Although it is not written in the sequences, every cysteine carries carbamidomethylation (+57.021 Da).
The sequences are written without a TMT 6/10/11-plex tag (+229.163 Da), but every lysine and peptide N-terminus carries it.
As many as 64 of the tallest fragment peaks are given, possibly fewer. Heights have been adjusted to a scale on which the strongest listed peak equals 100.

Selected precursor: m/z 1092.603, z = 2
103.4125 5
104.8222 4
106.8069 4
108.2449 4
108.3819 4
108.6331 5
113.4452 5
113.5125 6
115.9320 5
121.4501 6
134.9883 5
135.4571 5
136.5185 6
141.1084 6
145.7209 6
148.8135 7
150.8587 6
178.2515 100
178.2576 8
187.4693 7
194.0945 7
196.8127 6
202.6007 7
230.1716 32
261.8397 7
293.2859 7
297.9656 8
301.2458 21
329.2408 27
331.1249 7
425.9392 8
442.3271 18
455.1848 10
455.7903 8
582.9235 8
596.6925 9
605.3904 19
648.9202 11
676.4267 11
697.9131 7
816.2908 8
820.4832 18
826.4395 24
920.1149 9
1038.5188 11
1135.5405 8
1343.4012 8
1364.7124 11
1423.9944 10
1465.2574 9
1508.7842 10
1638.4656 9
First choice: VIYAGSLVNPDILQHCR (0.90)
Modified residues: only the fixed ones; Chemical formula: C94[13C]4H159N26[15N]O27S; Calculated mass: 2183.1724 Da; Share of listed intensity explained: 38%; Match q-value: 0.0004; Taxon: Desulfitobacterium hafniense; Precursor neutral mass: 2183.191 Da
Identified fragments:
103.4125 5 n/a
104.8222 4 n/a
106.8069 4 n/a
108.2449 4 n/a
108.3819 4 n/a
108.6331 5 n/a
113.4452 5 n/a
113.5125 6 n/a
115.9320 5 n/a
121.4501 6 n/a
134.9883 5 n/a
135.4571 5 n/a
136.5185 6 n/a
141.1084 6 n/a
145.7209 6 n/a
148.8135 7 n/a
150.8587 6 n/a
178.2515 100 n/a
178.2576 8 n/a
187.4693 7 n/a
194.0945 7 n/a
196.8127 6 n/a
202.6007 7 n/a
230.1716 32 whole tag
261.8397 7 n/a
293.2859 7 n/a
297.9656 8 n/a
301.2458 21 a1
329.2408 27 b1
331.1249 7 n/a
425.9392 8 n/a
442.3271 18 b2
455.1848 10 y3-17
455.7903 8 n/a
582.9235 8 n/a
596.6925 9 n/a
605.3904 19 b3
648.9202 11 n/a
676.4267 11 b4
697.9131 7 n/a
816.2908 8 n/a
820.4832 18 b6
826.4395 24 y6
920.1149 9 n/a
1038.5188 11 y8
1135.5405 8 y9-17
1343.4012 8 n/a
1364.7124 11 y11
1423.9944 10 n/a
1465.2574 9 n/a
1508.7842 10 y13
1638.4656 9 n/a

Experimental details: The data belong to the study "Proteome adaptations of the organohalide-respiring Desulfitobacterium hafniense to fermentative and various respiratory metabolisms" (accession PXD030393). The sample was prepared from Desulfitobacterium hafniense DCB-2. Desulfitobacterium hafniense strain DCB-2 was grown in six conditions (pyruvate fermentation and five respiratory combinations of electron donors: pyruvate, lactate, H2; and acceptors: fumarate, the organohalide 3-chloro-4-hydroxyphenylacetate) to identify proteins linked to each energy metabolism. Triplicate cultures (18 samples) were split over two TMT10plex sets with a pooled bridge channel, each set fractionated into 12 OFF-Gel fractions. The digesting enzyme was trypsin. Fragmentation: HCD; instrument: Orbitrap Fusion Lumos.